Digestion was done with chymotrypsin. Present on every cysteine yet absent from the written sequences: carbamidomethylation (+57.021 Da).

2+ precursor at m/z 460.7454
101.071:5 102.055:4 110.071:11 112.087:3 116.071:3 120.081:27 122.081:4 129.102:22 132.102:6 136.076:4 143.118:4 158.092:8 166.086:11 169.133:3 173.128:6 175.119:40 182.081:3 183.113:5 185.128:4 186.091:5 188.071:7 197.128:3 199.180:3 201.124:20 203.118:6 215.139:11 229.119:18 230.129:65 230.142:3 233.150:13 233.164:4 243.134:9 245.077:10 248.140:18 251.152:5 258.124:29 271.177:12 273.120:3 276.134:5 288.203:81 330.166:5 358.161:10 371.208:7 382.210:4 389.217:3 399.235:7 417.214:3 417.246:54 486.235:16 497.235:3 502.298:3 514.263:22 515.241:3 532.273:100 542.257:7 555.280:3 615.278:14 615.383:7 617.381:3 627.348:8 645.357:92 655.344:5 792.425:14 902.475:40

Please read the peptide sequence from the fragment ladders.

The neutral mass is 919.476 Da for the 2+ precursor at m/z 460.7454.

Stepping through the y ions from the C-terminus, beginning from water plus a proton (19.018):
y1 175.119: +156.101 = R
y2 288.203: +113.084 = L/I
y3 417.246: +129.043 = E
y4 532.273: +115.027 = D
y5 645.357: +113.084 = L/I
y6 792.425: +147.068 = F
Step from the last y ion to MH+: 128.06 = Q

From the N-terminus, the b series, with one proton (1.007) as its origin:
b2 276.134: +275.127 = a mass that would fit F + Q, or K + M(+15.99)
b3 389.217: +113.083 = L/I

It matches QFLDEIR, which is 919.476 Da by calculation. Note that the steps do not separate L from I.

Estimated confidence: very high
Explained peaks:
mz,ion
101.071,a1
102.055,E immonium
112.087,R-NH3 immonium
120.081,F immonium
158.092,y1-NH3
175.119,y1
201.124,internal LD-CO
215.139,internal EI-CO
229.119,internal LD
243.134,internal EI
245.077,internal DE
248.140,a2
258.124,b2-H2O
271.177,y2-NH3
276.134,b2
288.203,y2
358.161,internal LDE
371.208,b3-H2O
389.217,b3
399.235,y3-H2O
417.246,y3
486.235,b4-H2O
514.263,y4-H2O
515.241,y4-NH3
532.273,y4
615.278,b5-H2O
627.348,y5-H2O
645.357,y5
792.425,y6